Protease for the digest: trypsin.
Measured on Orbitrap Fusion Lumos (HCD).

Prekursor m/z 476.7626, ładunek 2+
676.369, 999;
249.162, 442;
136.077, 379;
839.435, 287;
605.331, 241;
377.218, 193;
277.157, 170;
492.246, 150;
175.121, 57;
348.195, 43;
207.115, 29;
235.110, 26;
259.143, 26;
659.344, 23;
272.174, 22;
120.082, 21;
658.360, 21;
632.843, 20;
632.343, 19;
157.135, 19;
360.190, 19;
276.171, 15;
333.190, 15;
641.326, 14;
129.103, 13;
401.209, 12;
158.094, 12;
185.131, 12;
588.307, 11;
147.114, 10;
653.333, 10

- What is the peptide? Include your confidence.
    LYALDTTR - 99%

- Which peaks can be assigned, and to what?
  136.077 -> imm Y; 157.135 -> int. AL-CO; 158.094 -> y1-NH3; 175.121 -> y1; 185.131 -> int. AL; 207.115 -> int. YA-CO; 235.110 -> int. YA; 249.162 -> a2; 276.171 -> y2; 277.157 -> b2; 348.195 -> b3; 360.190 -> y3-NH3; 377.218 -> y3; 401.209 -> int. ALDT; 492.246 -> y4; 588.307 -> y5-NH3; 605.331 -> y5; 658.360 -> y6-H2O; 659.344 -> b6-H2O; 676.369 -> y6; 839.435 -> y7

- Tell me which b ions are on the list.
  b2 and b3.